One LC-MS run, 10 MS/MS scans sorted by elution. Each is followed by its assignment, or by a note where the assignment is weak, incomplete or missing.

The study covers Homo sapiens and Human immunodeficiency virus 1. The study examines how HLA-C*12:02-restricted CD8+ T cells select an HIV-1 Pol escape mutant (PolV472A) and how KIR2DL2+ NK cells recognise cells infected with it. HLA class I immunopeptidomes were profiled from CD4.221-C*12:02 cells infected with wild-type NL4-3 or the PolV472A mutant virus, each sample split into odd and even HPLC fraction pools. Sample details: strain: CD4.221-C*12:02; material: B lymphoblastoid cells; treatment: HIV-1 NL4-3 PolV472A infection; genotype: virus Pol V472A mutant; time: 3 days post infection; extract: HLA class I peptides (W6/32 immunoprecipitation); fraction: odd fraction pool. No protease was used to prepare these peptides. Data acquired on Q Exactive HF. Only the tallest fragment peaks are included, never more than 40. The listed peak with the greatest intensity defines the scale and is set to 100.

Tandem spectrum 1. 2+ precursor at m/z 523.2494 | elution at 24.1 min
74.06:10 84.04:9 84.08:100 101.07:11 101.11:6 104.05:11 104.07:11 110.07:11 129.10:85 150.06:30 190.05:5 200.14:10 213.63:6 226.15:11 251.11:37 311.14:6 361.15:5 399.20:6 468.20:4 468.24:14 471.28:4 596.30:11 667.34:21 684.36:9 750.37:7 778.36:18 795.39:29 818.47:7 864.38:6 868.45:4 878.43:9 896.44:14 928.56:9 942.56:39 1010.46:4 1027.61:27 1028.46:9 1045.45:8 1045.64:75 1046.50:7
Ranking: {"KAMHQAQTM": "very strong"}
Precursor mass error: -0.2 ppm | Explained intensity: 52% | Protein: CUGBP Elav-like family member 1 (CELF1, Q92879) | Taxon: Homo sapiens | Measured neutral mass: 1044.484 Da
Ion assignments:
150.06  y1
251.11  y2
200.14  b2
468.24  b4
596.30  b5
667.34  b6
795.39  b7
896.44  b8
361.15  y3-H2O
778.36  b7-NH3
878.43  b8-H2O
101.11  a1
868.45  a8
468.20  int(AMHQ)
74.06  imm(T)
84.04  imm(Q-NH3)
84.08  imm(K-NH3)
101.07  imm(Q)
104.05  imm(M)
110.07  imm(H)

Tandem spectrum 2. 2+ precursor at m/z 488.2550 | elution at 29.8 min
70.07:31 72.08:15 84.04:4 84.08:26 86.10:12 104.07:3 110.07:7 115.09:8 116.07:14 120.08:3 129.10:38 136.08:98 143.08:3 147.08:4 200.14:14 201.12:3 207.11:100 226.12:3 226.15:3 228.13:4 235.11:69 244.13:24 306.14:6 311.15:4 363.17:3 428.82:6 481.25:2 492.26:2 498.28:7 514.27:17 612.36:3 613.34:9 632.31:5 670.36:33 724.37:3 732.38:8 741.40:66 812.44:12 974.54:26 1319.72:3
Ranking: {"YAAGVRNPQ": "very strong"}
Precursor mass error: +2.1 ppm | Explained intensity: 74% | Measured neutral mass: 974.495 Da
Ion assignments:
147.08  y1
244.13  y2
514.27  y4
613.34  y5
670.36  y6
741.40  y7
812.44  y8
235.11  b2
306.14  b3
363.17  b4
732.38  b7
226.12  y2-H2O
724.37  y7-NH3
207.11  a2
115.09  int(AA-CO)
143.08  int(AA)
228.13  int(AGV)
70.07  imm(P)
72.08  imm(V)
84.04  imm(Q-NH3)
136.08  imm(Y)

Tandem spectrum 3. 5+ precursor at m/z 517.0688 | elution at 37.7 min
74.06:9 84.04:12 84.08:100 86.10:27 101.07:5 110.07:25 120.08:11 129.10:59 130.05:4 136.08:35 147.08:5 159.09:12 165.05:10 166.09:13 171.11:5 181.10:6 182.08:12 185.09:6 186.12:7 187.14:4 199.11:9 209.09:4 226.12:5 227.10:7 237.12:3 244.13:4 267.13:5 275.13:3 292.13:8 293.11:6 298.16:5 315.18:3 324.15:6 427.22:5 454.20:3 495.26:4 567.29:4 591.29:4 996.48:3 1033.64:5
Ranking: {"KDPTLDHHWHLWKKTYGKQY": "weak"}
Measured neutral mass: 2580.308 Da
Ion assignments:
182.08  y1
495.26  y4
244.13  b2
292.13  y2-H2O
293.11  y2-NH3
226.12  b2-H2O
227.10  b2-NH3
427.22  int(DPTL)
74.06  imm(T)
84.04  imm(Q-NH3)
84.08  imm(K-NH3)
86.10  imm(L/I)
101.07  imm(Q)
110.07  imm(H)
136.08  imm(Y)
159.09  imm(W)

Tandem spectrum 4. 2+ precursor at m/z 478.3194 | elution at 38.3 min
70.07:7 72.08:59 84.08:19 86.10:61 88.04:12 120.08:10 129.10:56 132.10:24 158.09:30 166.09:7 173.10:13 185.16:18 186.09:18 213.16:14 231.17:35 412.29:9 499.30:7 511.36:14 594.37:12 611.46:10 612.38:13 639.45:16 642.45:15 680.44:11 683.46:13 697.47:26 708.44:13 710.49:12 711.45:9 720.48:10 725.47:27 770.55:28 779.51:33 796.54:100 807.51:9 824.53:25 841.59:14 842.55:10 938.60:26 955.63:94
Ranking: {"NAKGKILVL": "very strong"}
Precursor mass error: +1.7 ppm | Explained intensity: 69% | Protein: Retinoblastoma-binding protein 5 (RBBP5, Q15291) | Taxon: Homo sapiens | Measured neutral mass: 954.624 Da
Ion assignments:
132.10  y1
231.17  y2
642.45  y6
770.55  y7
841.59  y8
186.09  b2
499.30  b5
612.38  b6
725.47  b7
824.53  b8
213.16  y2-H2O
594.37  b6-H2O
708.44  b7-NH3
807.51  b8-NH3
158.09  a2
697.47  a7
796.54  a8
955.63  precursor
412.29  int(GKIL)
72.08  imm(V)
84.08  imm(K-NH3)
86.10  imm(L/I)

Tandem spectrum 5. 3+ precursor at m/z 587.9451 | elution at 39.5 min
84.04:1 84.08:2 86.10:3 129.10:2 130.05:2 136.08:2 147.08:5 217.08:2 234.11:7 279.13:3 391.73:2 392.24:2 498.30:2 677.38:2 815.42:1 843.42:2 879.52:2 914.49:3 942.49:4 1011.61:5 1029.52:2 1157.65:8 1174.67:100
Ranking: {"GAYEISDQSGGAGGLRSH": "weak"}
Measured neutral mass: 1760.813 Da
Ion assignments:
84.04  imm(E-H2O)
86.10  imm(L/I)
136.08  imm(Y)

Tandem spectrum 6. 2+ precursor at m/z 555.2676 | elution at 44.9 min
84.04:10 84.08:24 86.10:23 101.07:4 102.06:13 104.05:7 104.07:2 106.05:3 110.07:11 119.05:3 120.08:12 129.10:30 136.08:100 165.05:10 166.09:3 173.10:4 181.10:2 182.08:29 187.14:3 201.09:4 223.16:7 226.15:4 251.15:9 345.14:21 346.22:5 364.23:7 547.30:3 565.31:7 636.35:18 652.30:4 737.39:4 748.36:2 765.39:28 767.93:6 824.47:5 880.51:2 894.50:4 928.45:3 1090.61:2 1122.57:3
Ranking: {"HIISNAEYY": "very strong"}
Precursor mass error: +1.6 ppm | Explained intensity: 69% | Protein: E3 ubiquitin-protein ligase HUWE1 (HUWE1, Q7Z6Z7) | Taxon: Homo sapiens | Measured neutral mass: 1108.521 Da
Ion assignments:
182.08  y1
345.14  y2
251.15  b2
364.23  b3
565.31  b5
636.35  b6
765.39  b7
928.45  b8
346.22  b3-H2O
547.30  b5-H2O
748.36  b7-NH3
223.16  a2
737.39  a7
201.09  int(AE)
84.04  imm(E-H2O)
86.10  imm(L/I)
102.06  imm(E)
110.07  imm(H)
136.08  imm(Y)

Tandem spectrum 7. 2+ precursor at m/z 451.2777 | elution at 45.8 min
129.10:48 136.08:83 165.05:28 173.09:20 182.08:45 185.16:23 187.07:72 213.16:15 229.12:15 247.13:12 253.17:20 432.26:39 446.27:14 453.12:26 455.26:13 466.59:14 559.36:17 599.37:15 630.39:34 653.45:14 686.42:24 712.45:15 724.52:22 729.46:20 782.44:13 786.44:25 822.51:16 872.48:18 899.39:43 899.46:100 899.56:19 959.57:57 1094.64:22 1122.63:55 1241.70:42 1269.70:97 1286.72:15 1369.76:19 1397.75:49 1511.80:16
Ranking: {"TAVAIASRL": "strong"}
Precursor mass error: +1.8 ppm | Explained intensity: 8% | Protein: Calcium-transporting ATPase type 2C member 1 (ATP2C1, P98194) | Taxon: Homo sapiens | Measured neutral mass: 900.541 Da
Ion assignments:
446.27  y4
559.36  y5
630.39  y6
729.46  y7
173.09  b2

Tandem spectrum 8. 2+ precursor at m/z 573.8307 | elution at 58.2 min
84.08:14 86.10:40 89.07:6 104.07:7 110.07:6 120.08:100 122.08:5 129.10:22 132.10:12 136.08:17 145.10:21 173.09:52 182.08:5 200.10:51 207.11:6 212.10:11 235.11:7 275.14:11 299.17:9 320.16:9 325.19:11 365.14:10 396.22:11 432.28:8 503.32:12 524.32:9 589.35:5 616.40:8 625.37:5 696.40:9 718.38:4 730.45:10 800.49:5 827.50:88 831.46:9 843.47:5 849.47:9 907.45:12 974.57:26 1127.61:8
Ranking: {"TAFPNLAKTAL": "very strong"}
Precursor mass error: +2.1 ppm | Explained intensity: 68% | Protein: Protein FAM200C (FAM200C, Q8IZ13) | Taxon: Homo sapiens | Measured neutral mass: 1145.647 Da
Ion assignments:
132.10  y1
432.28  y4
503.32  y5
616.40  y6
730.45  y7
827.50  y8
974.57  y9
173.09  b2
320.16  b3
843.47  b8
145.10  a2
212.10  int(PN)
299.17  int(NLA)
325.19  int(PNL)
396.22  int(PNLA)
524.32  int(PNLAK)
625.37  int(PNLAKT)
84.08  imm(K-NH3)
86.10  imm(L/I)
120.08  imm(F)

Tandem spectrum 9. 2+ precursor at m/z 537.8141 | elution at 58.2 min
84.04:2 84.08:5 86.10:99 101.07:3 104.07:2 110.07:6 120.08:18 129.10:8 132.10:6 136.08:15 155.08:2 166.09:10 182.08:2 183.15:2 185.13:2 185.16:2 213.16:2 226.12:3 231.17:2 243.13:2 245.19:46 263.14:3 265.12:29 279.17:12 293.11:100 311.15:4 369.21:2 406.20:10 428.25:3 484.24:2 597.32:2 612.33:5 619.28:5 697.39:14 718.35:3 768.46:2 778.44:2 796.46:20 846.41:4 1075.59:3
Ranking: {"LAKDPTAVIF": "very strong"}
Precursor mass error: +1.4 ppm | Explained intensity: 41% | Protein: 2-oxoisovalerate dehydrogenase subunit beta, mitochondrial (BCKDHB, P21953) | Taxon: Homo sapiens | Measured neutral mass: 1073.614 Da
Ion assignments:
166.09  y1
279.17  y2
185.13  b2
428.25  b4
697.39  b7
796.46  b8
778.44  b8-H2O
768.46  a8
369.21  int(PTAV)
84.08  imm(K-NH3)
86.10  imm(L/I)
120.08  imm(F)

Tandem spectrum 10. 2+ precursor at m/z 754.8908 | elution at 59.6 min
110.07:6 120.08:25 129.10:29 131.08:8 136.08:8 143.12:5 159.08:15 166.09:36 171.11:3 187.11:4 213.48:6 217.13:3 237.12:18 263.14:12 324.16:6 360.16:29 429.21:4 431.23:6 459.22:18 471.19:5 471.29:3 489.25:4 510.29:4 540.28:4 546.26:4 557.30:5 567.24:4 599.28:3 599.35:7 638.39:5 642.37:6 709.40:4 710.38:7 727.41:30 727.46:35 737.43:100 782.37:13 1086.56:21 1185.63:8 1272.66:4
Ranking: {"VAKATQQPFDVSAF": "very strong"}
Precursor mass error: -0.0 ppm | Explained intensity: 47% | Protein: Cytochrome b-c1 complex subunit 2, mitochondrial (UQCRC2, P22695) | Taxon: Homo sapiens | Measured neutral mass: 1507.767 Da
Ion assignments:
166.09  y1
237.12  y2
324.16  y3
782.37  y7
171.11  b2
471.29  b5
599.35  b6
727.41  b7
1086.56  b10
1185.63  b11
1272.66  b12
709.40  b7-H2O
710.38  b7-NH3
143.12  a2
360.16  int(PFD)
429.21  int(ATQQ)
459.22  int(PFDV)
546.26  int(PFDVS)
120.08  imm(F)